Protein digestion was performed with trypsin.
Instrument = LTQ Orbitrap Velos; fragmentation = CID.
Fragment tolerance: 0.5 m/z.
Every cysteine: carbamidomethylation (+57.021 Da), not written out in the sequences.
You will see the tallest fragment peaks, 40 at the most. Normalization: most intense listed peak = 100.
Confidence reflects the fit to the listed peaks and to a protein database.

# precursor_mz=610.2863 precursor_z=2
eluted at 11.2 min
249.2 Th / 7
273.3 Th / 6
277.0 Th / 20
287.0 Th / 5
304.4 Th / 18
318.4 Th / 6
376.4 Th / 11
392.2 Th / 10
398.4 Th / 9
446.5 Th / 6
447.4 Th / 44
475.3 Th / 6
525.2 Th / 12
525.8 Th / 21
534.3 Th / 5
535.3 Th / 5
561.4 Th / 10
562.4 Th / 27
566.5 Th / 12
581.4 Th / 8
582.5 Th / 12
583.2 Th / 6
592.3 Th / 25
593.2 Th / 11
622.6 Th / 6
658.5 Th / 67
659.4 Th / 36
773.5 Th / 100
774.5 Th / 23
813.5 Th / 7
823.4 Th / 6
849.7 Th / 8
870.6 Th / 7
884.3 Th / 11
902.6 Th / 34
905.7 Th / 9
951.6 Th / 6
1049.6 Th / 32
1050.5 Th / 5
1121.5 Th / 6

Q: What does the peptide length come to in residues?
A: It contains 11 residues.

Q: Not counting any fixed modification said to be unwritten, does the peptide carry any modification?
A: No modification to report.

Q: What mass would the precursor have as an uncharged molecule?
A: 1218.558 Da. Working: subtract the proton mass 1.00728 from the m/z, then multiply by 2.

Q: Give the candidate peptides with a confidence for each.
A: VAFEDPDAAER 99%

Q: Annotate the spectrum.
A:
| m/z | ion |
|---|---|
| 304.4 | y2 |
| 318.4 | b3 |
| 446.5 | y4 |
| 447.4 | b4 |
| 534.3 | a5 |
| 561.4 | y5 |
| 562.4 | b5 |
| 658.5 | y6 |
| 773.5 | y7 |
| 774.5 | b7 |
| 902.6 | y8 |
| 1049.6 | y9 |
| 1050.5 | y9 isotope |

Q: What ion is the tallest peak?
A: m/z 773.5 = y7; the last 7 residues (DPDAAER), charge 1+.

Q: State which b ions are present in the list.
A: b3, b4, b5 and b7.

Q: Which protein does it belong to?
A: Polyadenylate-binding protein (A0A8R2MB21), residues 237 to 247; the same sequence is also encoded elsewhere (other genes: 1).

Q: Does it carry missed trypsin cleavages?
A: None were missed.